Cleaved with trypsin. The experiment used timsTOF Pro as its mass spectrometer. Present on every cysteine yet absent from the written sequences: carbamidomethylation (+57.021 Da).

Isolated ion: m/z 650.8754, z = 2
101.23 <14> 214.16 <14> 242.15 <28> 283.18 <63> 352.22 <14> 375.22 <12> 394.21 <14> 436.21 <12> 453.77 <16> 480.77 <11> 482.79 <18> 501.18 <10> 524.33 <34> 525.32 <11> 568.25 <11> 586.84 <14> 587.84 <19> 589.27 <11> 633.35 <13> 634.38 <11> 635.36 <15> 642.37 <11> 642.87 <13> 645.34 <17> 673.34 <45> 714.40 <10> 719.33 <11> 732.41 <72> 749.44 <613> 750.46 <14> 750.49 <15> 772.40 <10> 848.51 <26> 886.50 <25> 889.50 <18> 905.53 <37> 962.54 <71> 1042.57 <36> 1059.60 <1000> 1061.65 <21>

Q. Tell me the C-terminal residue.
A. It is arginine (R).

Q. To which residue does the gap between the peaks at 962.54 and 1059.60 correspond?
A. Between the peaks lies a gap of 97.06, matching proline (P), for which the residue mass is 97.05.

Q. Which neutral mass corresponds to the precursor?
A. The value is 1299.736 Da, the product of (m/z − 1.00728) and 2.

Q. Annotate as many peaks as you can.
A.
524.33: y4
749.44: y6
375.22: y6(2+)
848.51: y7
905.53: y8
962.54: y9
1059.60: y10
586.84: y11(2+)
242.15: b2
635.36: y5-NH3
732.41: y6-NH3
1042.57: y10-NH3
436.21: b5-NH3
642.37: parent-NH3(2+)
642.87: parent-NH3(2+) isotope

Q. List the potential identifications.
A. QIPGGVPQHVLR
P(correct): 99%

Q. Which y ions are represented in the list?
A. y4, y6, y7, y8, y9, y10 and y11.

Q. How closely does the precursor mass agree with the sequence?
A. Against the calculated m/z of 650.8779, the error is -3.8 ppm.